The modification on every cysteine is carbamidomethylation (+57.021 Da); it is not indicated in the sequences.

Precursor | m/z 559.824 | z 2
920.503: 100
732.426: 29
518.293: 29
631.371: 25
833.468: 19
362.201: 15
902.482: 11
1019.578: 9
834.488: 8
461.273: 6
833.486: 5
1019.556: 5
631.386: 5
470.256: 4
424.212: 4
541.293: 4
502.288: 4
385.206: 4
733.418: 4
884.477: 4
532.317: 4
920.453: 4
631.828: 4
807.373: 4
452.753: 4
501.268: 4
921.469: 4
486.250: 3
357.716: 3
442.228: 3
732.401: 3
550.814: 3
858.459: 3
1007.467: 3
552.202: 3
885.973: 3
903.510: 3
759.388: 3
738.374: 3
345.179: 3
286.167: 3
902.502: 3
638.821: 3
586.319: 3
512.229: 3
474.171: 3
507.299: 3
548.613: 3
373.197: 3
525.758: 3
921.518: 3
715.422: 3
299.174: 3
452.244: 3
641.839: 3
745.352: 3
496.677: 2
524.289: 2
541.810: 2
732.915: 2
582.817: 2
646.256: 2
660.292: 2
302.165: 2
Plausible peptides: {"VVSTTLGVNTK": 0.99}
Molecular formula: C48H87N13O17; Calculated monoisotopic mass: 1117.6343 Da; Explained intensity: 61%; Backbone bonds with an ion: 8 of 10; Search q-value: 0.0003; Source protein: dolichyl-phosphooligosaccharide-protein glycotransferase (NEF87_003538, A0ABY6HV96); Protein positions: 932-942; Neutral mass: 1117.633 Da
Annotation:
345.179  y(3)-NH3
357.716  y(7)-H2O++
362.201  y(3)
452.244  y(9)-NH3++
461.273  y(4)
470.256  b(5)-H2O
501.268  y(5)-NH3
518.293  y(5)
550.814  parent-H2O++
631.371  y(6)
732.426  y(7)
833.468  y(8)
902.502  y(9)-H2O
903.510  y(9)-H2O isotope
920.503  y(9)
1019.578  y(10)

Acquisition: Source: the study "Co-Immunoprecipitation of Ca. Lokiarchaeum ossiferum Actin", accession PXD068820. In terms of species, the sample is from Candidatus Lokiarchaeum ossiferum. Recorded for this sample: material: formaldehyde-crosslinked cell lysate; treatment: anti-Lokiactin antibody pull-down; extract: immunoprecipitation, on-bead digest. The digesting enzyme was trypsin. Data were collected on timsTOF HT.